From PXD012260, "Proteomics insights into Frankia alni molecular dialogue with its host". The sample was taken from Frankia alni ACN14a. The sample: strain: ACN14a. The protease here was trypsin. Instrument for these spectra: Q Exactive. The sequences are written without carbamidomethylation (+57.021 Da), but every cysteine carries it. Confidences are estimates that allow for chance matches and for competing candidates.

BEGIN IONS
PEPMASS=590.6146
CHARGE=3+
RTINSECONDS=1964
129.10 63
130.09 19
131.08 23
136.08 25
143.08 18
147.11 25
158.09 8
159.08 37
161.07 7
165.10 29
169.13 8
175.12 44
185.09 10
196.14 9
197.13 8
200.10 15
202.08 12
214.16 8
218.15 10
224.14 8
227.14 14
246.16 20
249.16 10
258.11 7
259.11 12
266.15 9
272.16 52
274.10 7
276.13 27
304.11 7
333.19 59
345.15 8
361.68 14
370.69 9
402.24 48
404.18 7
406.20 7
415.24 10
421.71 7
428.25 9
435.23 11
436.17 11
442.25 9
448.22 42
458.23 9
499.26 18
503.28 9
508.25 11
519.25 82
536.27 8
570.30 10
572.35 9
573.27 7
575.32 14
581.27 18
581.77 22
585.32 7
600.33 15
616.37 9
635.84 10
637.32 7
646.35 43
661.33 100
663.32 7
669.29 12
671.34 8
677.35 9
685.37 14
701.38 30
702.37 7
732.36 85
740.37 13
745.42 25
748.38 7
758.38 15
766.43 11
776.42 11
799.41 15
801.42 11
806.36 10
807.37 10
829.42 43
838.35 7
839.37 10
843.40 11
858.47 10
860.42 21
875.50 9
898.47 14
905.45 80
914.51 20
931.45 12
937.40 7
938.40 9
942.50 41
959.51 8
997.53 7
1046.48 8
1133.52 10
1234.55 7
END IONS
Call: SAIYTTSDAQAAAADASR
Match confidence: very strong
Next best: none
Modified residues: none | Molecular formula: C72H116N22O30 | Precursor mass error: -0.5 ppm | Protein match: Peptide methionine sulfoxide reductase MsrA (msrA, Q0RCK0) | Position in protein: 143-160 | Observed mass: 1768.822 Da
Peak assignments: a2 = 131.08 | immonium Y = 136.08 | y1-NH3 = 158.09 | b2 = 159.08 | y1 = 175.12 | int AAD = 258.11 | b3 = 272.16 | int SDA = 274.10 | int TSD = 304.11 | y3 = 333.19 | y9-H2O++ = 421.71 | b4 = 435.23 | y4 = 448.22 | y5 = 519.25 | b5 = 536.27 | y6-NH3 = 573.27 | b6 = 637.32 | y7 = 661.33 | y8 = 732.36 | b8 = 839.37 | y9-NH3 = 843.40 | y9 = 860.42 | y10 = 931.45 | y11 = 1046.48 | y12 = 1133.52
Another precursor seems to contribute: RGGIDATSAIKEAVPSAK, 3+, precursor 591.00. Ions: y1 = 147.11 | y2 = 218.15 | y4 = 402.24 | b5 = 499.26 | b6 = 570.30 | b7 = 671.34 | y7 = 701.38 | b8 = 758.38 | b9 = 829.42 | b10 = 942.50